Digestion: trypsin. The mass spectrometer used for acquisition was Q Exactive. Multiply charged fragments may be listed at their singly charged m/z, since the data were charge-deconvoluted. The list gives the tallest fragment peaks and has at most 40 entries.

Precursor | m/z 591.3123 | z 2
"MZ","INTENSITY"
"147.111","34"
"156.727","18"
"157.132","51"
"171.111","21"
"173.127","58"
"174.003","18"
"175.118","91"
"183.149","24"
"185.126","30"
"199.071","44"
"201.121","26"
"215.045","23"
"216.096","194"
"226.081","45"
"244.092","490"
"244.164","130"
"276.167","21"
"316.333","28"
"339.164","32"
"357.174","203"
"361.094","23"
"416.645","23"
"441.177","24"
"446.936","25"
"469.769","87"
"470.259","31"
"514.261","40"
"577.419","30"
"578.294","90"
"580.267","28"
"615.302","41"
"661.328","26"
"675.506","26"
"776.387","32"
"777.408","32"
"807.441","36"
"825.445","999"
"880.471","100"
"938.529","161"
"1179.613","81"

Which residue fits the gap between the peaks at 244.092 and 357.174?
For a gap of 113.082, the match is leucine or isoleucine (L/I), with residue mass 113.084.

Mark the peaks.
825.445 y7, 244.092 b2, 357.174 b3, 216.096 a2, 938.529 y8, 578.294 PLTHE internal, 469.769 y8(2+), 226.081 b2-H2O, 615.302 y5, 514.261 y4, 807.441 y7-H2O, 147.111 y1, 339.164 b3-H2O

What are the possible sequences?
NELPLTHETK [near certain]

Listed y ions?
y1, y4, y5, y7 and y8.

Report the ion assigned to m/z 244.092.
Peak at m/z 244.092, assigned b2: the first 2 residues (NE), charge 1+.